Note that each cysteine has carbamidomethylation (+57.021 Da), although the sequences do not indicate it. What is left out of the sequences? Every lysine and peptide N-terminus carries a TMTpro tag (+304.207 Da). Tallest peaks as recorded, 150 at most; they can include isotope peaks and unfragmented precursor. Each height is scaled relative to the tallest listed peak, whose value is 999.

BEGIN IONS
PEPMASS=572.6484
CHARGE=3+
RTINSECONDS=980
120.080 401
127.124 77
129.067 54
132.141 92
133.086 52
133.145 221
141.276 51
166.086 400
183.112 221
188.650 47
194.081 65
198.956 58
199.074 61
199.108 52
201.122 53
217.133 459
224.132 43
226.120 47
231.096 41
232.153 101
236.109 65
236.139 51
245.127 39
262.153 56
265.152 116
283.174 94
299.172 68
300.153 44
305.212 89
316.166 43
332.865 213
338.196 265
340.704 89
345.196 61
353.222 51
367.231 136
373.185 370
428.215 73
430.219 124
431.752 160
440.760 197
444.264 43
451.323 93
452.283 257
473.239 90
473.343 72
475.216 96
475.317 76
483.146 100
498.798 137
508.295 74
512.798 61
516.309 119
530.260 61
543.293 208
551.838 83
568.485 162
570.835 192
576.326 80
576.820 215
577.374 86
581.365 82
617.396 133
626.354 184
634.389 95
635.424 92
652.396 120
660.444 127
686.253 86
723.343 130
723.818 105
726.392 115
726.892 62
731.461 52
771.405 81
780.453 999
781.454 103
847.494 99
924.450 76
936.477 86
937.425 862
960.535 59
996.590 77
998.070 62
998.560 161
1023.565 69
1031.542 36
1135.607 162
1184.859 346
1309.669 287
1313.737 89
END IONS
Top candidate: FLSQPFQVAEVF
ID confidence: medium, 75%
Could also be: nothing close
Labelled peaks:
* 120.080 = imm. F
* 127.124 = tag reporter
* 132.141 = tag reporter
* 133.145 = tag reporter
* 166.086 = y1
* 265.152 = y2
* 299.172 = QVA internal
* 300.153 = VAE internal
* 305.212 = cleaved tag
* 373.185 = QPF internal
* 428.215 = QVAE internal
* 452.283 = b1
* 543.293 = PFQVA internal
* 634.389 = b3-18
* 652.396 = b3
* 780.453 = b4
* 781.454 = b4 M+1
* 936.477 = y8
* 1135.607 = b7-17

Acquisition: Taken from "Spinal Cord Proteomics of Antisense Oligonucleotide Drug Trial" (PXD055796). The sample was sourced from Homo sapiens. Sample details: run type: fraction series; material: spinal cord tissue; extract: high-pH reversed-phase peptide fraction; fraction: 23. Proteolytic enzyme: trypsin. Fragmentation: HCD; instrument: Orbitrap Astral.